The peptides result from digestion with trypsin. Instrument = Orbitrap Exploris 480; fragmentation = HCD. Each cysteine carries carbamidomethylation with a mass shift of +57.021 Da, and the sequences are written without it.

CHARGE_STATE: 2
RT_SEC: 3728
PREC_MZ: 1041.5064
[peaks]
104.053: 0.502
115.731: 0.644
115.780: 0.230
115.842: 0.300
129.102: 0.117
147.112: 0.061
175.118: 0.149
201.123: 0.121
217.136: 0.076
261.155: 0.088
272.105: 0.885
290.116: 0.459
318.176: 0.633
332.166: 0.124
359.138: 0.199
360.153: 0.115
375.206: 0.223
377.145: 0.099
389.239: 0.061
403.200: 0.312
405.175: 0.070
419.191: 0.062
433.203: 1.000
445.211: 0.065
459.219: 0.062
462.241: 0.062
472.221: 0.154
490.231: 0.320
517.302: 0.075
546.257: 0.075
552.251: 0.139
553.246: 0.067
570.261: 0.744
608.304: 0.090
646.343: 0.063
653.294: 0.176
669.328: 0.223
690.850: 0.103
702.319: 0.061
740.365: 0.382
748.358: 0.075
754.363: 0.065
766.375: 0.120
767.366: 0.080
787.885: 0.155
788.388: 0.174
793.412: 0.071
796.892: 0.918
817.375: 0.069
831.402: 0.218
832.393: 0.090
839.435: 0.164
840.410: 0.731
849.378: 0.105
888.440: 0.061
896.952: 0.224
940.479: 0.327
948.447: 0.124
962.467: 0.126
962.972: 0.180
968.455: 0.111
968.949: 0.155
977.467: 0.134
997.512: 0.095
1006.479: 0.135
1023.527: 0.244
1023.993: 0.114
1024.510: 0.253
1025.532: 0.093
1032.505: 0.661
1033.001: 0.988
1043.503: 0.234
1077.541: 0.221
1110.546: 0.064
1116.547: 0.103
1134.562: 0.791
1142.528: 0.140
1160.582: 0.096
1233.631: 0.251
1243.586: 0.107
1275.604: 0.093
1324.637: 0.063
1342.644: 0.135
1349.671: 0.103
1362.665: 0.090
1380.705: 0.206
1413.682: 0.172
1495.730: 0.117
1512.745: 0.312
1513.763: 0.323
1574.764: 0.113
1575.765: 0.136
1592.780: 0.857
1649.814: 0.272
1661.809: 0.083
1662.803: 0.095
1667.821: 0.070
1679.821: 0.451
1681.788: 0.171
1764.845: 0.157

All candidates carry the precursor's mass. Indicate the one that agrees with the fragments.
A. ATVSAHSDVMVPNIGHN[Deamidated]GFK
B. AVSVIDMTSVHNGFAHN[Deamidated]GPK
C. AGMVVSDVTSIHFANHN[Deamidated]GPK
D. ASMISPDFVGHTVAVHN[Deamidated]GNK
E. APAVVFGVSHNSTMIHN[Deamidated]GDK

Final answer: D, ASMISPDFVGHTVAVHN[Deamidated]GNK. The number of matched b and y ions is 3 for A, 2 for B, 3 for C, 36 for D and 2 for E.

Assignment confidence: almost certain, 99%
Fragment ions:
104.05	immonium M
129.10	y1-H2O
147.11	y1
201.12	int(IS)
261.16	y2
272.11	b3-H2O
290.12	b3
318.18	y3
332.17	int(SMI)
360.15	int(PDF)
375.21	a4
403.20	b4
419.19	int(SMIS)
433.20	y4
459.22	int(PDFV)
462.24	a5
472.22	b5-H2O
490.23	b5
570.26	y5
669.33	y6
690.85	y13²⁺
702.32	b7
740.37	y7
748.36	y14²⁺
787.89	y15-H2O²⁺
788.39	y15-H2O²⁺+i
796.89	y15²⁺
831.40	y16-H2O²⁺
839.44	y8
840.41	y16²⁺
849.38	b8
888.44	y17-NH3²⁺
896.95	y17²⁺
940.48	y9
948.45	b9
962.47	y18²⁺
962.97	y18²⁺+i
968.46	b19²⁺
968.95	b19²⁺+i
1032.51	prec-H2O²⁺
1033.00	prec-NH3²⁺
1077.54	y10
1116.55	y11-H2O
1134.56	y11
1142.53	b11
1233.63	y12
1243.59	b12
1324.64	b13-H2O
1342.64	b13
1380.71	y13
1413.68	b14
1495.73	y14
1512.75	b15
1574.76	y15-H2O
1575.77	y15-NH3
1592.78	y15
1649.81	b16
1661.81	y16-H2O
1662.80	y16-H2O+i
1679.82	y16
1764.85	b17